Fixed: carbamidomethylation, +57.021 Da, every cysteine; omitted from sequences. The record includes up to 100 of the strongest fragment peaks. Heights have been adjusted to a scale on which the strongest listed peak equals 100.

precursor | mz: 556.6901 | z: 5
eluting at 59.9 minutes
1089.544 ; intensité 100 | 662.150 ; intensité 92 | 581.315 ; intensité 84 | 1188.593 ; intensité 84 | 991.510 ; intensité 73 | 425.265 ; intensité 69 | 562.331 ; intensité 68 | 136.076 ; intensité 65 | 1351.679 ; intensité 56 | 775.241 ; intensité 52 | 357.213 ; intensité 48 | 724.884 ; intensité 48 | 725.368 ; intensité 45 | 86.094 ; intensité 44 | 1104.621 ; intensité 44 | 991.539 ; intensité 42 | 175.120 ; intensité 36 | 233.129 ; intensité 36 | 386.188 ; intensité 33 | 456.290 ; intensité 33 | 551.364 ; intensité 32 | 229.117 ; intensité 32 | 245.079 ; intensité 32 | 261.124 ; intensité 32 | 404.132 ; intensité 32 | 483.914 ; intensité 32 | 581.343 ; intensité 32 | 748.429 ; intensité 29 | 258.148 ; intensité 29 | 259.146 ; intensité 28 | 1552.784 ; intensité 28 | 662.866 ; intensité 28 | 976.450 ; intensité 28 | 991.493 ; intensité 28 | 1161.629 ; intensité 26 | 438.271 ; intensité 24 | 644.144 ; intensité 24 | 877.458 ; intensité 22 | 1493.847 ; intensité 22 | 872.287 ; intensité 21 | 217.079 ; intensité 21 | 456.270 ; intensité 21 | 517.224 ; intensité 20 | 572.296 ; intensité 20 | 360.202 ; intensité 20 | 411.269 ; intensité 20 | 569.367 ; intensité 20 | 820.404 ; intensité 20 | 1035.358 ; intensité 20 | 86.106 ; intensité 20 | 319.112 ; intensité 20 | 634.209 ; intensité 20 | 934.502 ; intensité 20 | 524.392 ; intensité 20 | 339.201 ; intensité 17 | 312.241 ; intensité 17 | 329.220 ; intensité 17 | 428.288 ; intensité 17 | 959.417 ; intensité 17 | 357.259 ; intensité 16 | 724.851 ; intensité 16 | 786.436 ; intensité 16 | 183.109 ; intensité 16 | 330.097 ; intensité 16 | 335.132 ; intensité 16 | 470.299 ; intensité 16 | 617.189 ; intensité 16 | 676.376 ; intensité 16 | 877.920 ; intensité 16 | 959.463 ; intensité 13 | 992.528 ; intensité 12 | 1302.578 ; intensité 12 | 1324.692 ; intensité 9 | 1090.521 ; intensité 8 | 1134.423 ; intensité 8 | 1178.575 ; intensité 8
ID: ASVVVIIDEVDSNNYGLGGESVHHLR
ID confidence: confident
Molecular formula: C120H191N35O41
Mass error: +7.3 ppm
Share of listed intensity explained: 39%
Cleavages seen: 17 of 25
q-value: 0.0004
Order taken from the database: A1-V3, I7-V10, S21-V22, H24-L25
Peaks accounted for: 86.094 -> Imm-L/I; 136.076 -> Imm-Y; 175.120 -> y1; 258.148 -> b3; 329.220 -> a4; 339.201 -> b4-H2O; 357.213 -> b4; 425.265 -> y3; 428.288 -> a5; 438.271 -> b5-H2O; 456.290 -> b5; 551.364 -> b6-H2O; 562.331 -> y4; 569.367 -> b6; 572.296 -> y11-H2O++; 581.315 -> y11++; 748.429 -> y6; 820.404 -> y15++; 877.458 -> y7; 877.920 -> y16++; 934.502 -> y8; 991.510 -> y9; 1104.621 -> y10; 1161.629 -> y11; 1324.692 -> y12; 1552.784 -> y14

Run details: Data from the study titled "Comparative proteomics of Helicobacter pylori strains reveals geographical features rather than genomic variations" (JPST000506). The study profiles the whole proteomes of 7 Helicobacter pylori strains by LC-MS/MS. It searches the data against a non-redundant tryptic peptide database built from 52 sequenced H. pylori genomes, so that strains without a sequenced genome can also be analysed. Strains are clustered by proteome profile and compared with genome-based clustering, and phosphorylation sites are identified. Sample details: organism: Helicobacter pylori. The protease here was trypsin.